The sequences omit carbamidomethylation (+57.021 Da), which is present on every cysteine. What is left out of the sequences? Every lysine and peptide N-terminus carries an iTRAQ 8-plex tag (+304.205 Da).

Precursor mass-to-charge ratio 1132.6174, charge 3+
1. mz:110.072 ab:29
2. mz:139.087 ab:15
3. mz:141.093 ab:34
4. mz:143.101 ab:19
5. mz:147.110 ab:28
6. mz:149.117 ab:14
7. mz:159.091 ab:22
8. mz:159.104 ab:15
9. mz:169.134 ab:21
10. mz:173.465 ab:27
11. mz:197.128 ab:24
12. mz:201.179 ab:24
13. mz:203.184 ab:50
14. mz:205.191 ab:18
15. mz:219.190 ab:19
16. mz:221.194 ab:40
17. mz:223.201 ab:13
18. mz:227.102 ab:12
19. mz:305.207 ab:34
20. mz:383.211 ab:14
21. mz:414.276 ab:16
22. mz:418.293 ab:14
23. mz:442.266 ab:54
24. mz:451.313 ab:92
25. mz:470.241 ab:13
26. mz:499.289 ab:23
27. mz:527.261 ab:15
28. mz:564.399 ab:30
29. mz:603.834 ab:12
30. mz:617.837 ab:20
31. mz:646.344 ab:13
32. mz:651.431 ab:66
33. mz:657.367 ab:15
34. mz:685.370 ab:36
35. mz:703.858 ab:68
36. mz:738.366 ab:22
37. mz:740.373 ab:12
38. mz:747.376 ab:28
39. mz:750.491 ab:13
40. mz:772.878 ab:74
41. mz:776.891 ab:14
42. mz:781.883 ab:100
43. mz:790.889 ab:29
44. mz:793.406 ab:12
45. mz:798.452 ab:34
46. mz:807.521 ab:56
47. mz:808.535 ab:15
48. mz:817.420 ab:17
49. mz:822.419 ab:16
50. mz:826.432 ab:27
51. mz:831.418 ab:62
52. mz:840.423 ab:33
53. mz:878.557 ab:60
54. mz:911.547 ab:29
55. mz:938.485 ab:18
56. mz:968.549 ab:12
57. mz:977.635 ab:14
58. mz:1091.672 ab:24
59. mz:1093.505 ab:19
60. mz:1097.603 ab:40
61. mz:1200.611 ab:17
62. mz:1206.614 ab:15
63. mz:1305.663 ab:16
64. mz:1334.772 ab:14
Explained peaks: 451.313 is y1 | 564.399 is y2 | 651.431 is y3 | 750.491 is y4 | 807.521 is y5 | 878.557 is y6 | 977.635 is y7 | 1091.672 is y8 | 1334.772 is y11 | 442.266 is b1 | 499.289 is b2 | 685.370 is b3 | 798.452 is b4 | 911.547 is b5 | 968.549 is b6 | 1097.603 is b7 | 617.837 is b8++ | 646.344 is b9++ | 703.858 is b10++ | 747.376 is b11++ | 790.889 is b12++ | 840.423 is b13++ | 938.485 is b15++ | 738.366 is b11-H2O++ | 781.883 is b12-H2O++ | 831.418 is b13-H2O++ | 414.276 is a1 | 657.367 is a3 | 169.134 is internal VP-CO | 197.128 is internal VP | 470.241 is internal PVWS | 527.261 is internal PVWSG | 110.072 is imm. H | 159.091 is imm. W
Candidates:
1) HGWILGEHGDSSVPVWSGVNVAGVSLK (confidence 0.99)
Calculated monoisotopic mass: 3394.8247 Da; Precursor error: +1.7 ppm; Explained intensity: 64%; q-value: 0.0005

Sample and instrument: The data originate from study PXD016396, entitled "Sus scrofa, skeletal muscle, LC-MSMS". The sample derives from Sus scrofa domesticus. Sample conditions: run type: fraction series; strain: Duroc x Landrace x Large White crossbred; material: longissimus dorsi skeletal muscle; multiplexed diets: control (1.31% lysine), lysine deficiency (0.83% lysine), lysine rescue, pooled reference; fraction: 10. The peptides result from digestion with trypsin. Peptides were fragmented with HCD and the spectra were recorded on Orbitrap Fusion.